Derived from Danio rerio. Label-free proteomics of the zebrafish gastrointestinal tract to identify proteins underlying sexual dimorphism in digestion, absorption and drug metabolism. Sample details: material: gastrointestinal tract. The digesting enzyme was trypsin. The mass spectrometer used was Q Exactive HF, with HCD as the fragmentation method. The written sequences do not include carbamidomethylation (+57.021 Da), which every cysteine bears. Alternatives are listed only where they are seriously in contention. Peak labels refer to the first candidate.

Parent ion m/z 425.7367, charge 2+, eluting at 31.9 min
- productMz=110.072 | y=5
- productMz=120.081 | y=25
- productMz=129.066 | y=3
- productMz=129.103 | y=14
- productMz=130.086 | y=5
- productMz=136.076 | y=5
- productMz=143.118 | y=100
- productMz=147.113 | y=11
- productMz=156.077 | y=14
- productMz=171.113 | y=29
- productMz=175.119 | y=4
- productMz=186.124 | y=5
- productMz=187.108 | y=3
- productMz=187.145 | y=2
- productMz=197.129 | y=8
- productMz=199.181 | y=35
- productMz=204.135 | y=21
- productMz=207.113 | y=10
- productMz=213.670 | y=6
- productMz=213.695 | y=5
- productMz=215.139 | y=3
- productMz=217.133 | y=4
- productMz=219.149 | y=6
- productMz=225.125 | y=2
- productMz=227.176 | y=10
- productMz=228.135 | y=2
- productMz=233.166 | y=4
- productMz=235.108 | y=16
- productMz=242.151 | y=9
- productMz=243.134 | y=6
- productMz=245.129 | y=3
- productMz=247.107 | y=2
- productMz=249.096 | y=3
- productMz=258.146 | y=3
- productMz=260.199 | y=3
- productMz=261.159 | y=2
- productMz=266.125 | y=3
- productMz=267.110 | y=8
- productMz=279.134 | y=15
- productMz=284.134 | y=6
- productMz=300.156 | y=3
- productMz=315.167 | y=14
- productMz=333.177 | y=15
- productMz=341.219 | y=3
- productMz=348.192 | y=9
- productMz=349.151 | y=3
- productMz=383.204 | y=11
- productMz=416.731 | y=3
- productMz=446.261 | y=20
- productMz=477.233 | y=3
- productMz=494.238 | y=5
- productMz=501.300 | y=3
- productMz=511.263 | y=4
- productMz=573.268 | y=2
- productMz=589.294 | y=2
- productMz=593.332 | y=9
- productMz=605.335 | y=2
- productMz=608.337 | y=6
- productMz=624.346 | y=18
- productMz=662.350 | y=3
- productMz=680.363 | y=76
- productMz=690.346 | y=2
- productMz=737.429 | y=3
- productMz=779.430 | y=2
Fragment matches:
147.113 y1
204.135 y2
333.177 y3
446.261 y4
593.332 y5
680.363 y6
779.430 y7
171.113 b2
258.146 b3
129.103 y1-H2O
130.086 y1-NH3
186.124 y2-H2O
187.108 y2-NH3
315.167 y3-H2O
662.350 y6-H2O
143.118 a2
416.731 prec-H2O²⁺
207.113 int(SF-CO)
215.139 int(LE-CO)
225.125 int(LE-H2O)
233.166 int(FL-CO)
235.108 int(SF)
243.134 int(LE)
261.159 int(FL)
300.156 int(LEG)
348.192 int(SFL)
477.233 int(SFLE)
120.081 immonium F
ID: AVSFLEGK
Match probability: 99%
Modified residues: none; Chemical formula: C39H63N9O12; Calculated mass: 849.4596 Da; Mass error: -0.9 ppm; Cleavages seen: 7 of 7; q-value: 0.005; Source protein: Complement C3a.1 precursor (c3a.1, A0A8M1P7C1); Species: Danio rerio; Observed mass: 849.459 Da